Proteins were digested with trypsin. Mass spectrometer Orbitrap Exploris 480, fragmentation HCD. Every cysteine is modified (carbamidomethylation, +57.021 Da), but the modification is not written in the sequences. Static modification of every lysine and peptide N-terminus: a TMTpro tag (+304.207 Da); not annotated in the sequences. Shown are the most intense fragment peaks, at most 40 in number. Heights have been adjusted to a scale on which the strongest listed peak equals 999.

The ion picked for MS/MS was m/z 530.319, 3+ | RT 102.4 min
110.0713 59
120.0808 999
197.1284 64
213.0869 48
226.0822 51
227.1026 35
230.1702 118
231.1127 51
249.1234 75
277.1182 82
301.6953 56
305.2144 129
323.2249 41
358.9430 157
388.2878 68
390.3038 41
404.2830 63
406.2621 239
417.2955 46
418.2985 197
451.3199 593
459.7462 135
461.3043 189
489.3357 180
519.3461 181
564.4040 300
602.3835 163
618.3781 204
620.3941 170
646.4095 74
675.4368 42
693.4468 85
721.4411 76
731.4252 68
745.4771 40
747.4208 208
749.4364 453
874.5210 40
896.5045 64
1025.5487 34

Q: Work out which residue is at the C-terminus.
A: K = lysine.

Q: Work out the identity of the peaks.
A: 120.08 = Imm-F, 249.12 = int(EF-CO), 277.12 = int(EF), 305.21 = intact tag, 406.26 = b1, 451.32 = y1, 519.35 = b2, 564.40 = y2, 602.38 = b3-H2O, 620.39 = b3, 675.44 = y3-H2O, 693.45 = y3, 721.44 = a4, 731.43 = b4-H2O, 749.44 = b4, 896.50 = b5, 1025.55 = b6

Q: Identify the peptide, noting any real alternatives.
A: TITEFELK
Probability correct: 99%

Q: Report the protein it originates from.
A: Extracellular matrix organizing protein FRAS1 (FRAS1, Q86XX4), residues 2329 to 2336.

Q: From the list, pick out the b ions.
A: b1, b2, b3, b4, b5 and b6.